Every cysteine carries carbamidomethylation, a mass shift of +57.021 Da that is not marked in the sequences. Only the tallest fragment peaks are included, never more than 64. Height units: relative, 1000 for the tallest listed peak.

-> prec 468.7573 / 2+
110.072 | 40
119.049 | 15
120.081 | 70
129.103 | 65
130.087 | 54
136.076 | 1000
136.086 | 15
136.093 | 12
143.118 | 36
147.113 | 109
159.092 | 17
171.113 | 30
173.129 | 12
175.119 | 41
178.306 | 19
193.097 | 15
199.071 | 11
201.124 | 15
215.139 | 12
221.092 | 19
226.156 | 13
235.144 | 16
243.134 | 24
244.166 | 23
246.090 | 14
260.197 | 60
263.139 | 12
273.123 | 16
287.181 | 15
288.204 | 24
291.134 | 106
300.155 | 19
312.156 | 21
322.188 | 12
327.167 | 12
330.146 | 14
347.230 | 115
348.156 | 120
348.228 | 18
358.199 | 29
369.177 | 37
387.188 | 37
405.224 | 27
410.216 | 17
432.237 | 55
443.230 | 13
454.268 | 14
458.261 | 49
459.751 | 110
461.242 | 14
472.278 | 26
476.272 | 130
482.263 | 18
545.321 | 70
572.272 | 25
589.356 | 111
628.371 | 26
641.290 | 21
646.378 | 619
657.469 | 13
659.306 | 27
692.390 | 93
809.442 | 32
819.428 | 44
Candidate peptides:
1. [+27.9949]-VYGLESLK, fair
Neutral mass: 935.500 Da
Peak assignments:
129.103 y1-H2O
130.087 y1-NH3
136.076 Imm-Y
143.118 GL-CO internal
147.113 y1
171.113 GL internal
173.129 SL-CO internal
193.097 YG-CO internal
201.124 SL internal
215.139 LE-CO internal
221.092 YG internal
243.134 LE internal
260.197 y2
263.139 a2
273.123 b2-H2O
291.134 b2
300.155 GLE internal
330.146 b3-H2O
347.230 y3
348.156 b3
387.188 GLES internal
405.224 y7(2+)
443.230 b4-H2O
458.261 y4-H2O
459.751 precursor-H2O(2+)
461.242 b4
476.272 y4
572.272 b5-H2O
589.356 y5
628.371 y6-H2O
646.378 y6
659.306 b6-H2O
809.442 y7

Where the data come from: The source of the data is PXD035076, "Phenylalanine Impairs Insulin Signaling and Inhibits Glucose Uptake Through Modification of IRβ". The sample originates from Homo sapiens. The study asks whether phenylalanine impairs insulin signalling by modifying the insulin receptor. FLAG-tagged insulin receptor was expressed in HepG2 cells grown without or with methyl-phenylalanine, immunoprecipitated and analysed by LC-MS/MS to detect phenylalanylation of lysine 1057/1079 of the receptor beta chain. Experimental condition: strain: HepG2; material: cells; genotype: ectopic expression of FLAG-tagged insulin receptor; extract: anti-FLAG immunoprecipitation of insulin receptor, on-bead trypsin digest. Digestion protease: trypsin. Note that the data were acquired on Orbitrap Fusion Lumos with HCD fragmentation.